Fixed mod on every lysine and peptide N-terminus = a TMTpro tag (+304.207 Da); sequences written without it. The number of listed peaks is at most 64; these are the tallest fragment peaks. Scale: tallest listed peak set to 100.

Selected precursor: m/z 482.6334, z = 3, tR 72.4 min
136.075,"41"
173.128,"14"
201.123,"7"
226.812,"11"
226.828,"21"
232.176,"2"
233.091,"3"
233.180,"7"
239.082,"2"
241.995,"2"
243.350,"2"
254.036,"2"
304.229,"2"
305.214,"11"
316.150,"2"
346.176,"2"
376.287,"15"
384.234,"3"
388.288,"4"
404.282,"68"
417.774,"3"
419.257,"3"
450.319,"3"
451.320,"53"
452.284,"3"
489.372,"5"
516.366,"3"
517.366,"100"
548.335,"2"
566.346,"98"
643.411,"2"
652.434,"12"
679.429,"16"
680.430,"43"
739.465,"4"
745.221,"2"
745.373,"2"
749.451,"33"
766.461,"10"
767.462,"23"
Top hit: VLYSLDK [very strong]
PTMs: only the fixed ones | Elemental formula: C55[13C]14H114N10[15N]4O18 | Bonds covered: 6 of 6 | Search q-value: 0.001 | Measured neutral mass: 1444.878 Da
Annotated peaks:
ion	m/z
y1	451.320
y2	566.346
y3	679.429
y4	766.461
b1	404.282
b2	517.366
b3	680.430
b4	767.462
y2-H2O	548.335
b4-H2O	749.451
a1	376.287
a2	489.372
a3	652.434
a4	739.465
internal SL-CO	173.128
internal SL	201.123
internal SLD	316.150
immonium Y	136.075
cleaved tag	305.214

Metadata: The sample material stems from Bdellovibrio bacteriovorus HD100. Sample details: strain: HD100 and K-12 MG1655; material: cell pellet; genotype: wild type; medium: Ca/HEPES buffer. Digested with trypsin. The experiment used Orbitrap Fusion Lumos as its mass spectrometer.